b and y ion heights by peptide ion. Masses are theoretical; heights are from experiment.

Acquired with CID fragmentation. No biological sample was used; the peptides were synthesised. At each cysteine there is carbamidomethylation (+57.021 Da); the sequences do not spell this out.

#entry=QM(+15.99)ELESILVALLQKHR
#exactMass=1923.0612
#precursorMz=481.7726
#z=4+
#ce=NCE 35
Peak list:
175.12;2 = y1
276.10;2 = b2
284.67;2 = y4^2+
312.18;7 = y2
322.21;3 = y8^3+
341.21;3 = y5^2+
359.90;23 = y9^3+
397.75;14 = y6^2+
426.61;7 = y11^3+
433.27;28 = y7^2+
440.27;4 = y3
469.62;4 = y12^3+
518.23;3 = b4
539.35;100 = y9^2+
550.33;1 = y14^3+
568.33;5 = y4
583.99;1 = b15^3+
595.89;5 = y10^2+
639.41;14 = y11^2+
647.27;5 = b5
681.42;3 = y5
734.30;11 = b6
794.50;2 = y6
847.39;12 = b7
960.47;1 = b8
END

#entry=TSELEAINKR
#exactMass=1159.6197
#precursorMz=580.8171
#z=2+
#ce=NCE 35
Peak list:
175.12;12 = y1
189.09;7 = b2
301.19;5 = y5^2+
303.21;9 = y2
318.13;27 = b3
365.71;5 = y6^2+
417.26;39 = y3
422.26;45 = y7^2+
431.21;12 = b4
486.78;43 = y8^2+
530.34;73 = y4
560.26;18 = b5
601.38;89 = y5
631.29;7 = b6
730.42;100 = y6
744.38;7 = b7
843.50;48 = y7
972.55;18 = y8
986.52;5 = b9
END

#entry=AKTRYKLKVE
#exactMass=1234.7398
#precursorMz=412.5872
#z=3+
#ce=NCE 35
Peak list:
148.06;6 = y1
200.14;7 = b2
247.13;3 = y2
375.22;13 = y3
390.24;3 = y6^2+
431.27;3 = b7^2+
457.29;2 = b4
468.29;3 = y7^2+
488.31;7 = y4
495.32;10 = b8^2+
518.81;100 = y8^2+
544.85;14 = b9^2+
582.86;18 = y9^2+
861.53;1 = b7
END

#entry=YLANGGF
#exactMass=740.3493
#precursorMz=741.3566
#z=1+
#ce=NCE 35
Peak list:
223.11;2 = y2
277.15;20 = b2
280.13;9 = y3
348.19;16 = b3
394.17;55 = y4
462.23;70 = b4
465.21;100 = y5
519.26;50 = b5
576.28;44 = b6
578.29;9 = y6
END

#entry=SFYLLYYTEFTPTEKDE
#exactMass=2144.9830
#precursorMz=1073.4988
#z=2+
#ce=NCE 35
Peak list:
391.18;6 = y3
398.17;5 = b3
511.26;7 = b4
520.22;4 = y4
621.27;3 = y5
624.34;12 = b5
718.33;100 = y6
787.40;17 = b6
818.37;3 = y13^2+
819.37;55 = y7
874.92;2 = y14^2+
942.46;2 = b15^2+
950.47;14 = b7
956.45;10 = y15^2+
966.44;27 = y8
999.97;11 = b16^2+
1029.98;9 = y16^2+
1051.51;14 = b8
1095.48;21 = y9
1180.56;11 = b9
1196.53;31 = y10
1327.62;25 = b10
1359.60;31 = y11
1428.67;60 = b11
1522.66;34 = y12
1525.72;1 = b12
1626.77;4 = b13
1635.74;7 = y13
1748.83;2 = y14
1755.82;8 = b14
1883.91;2 = b15
END

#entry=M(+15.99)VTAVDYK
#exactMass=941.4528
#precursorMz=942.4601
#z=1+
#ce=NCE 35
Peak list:
310.18;17 = y2
348.16;9 = b3
419.20;21 = b4
425.20;40 = y3
518.26;32 = b5
524.27;19 = y4
595.31;24 = y5
633.29;100 = b6
696.36;57 = y6
795.42;10 = y7
796.35;52 = b7
END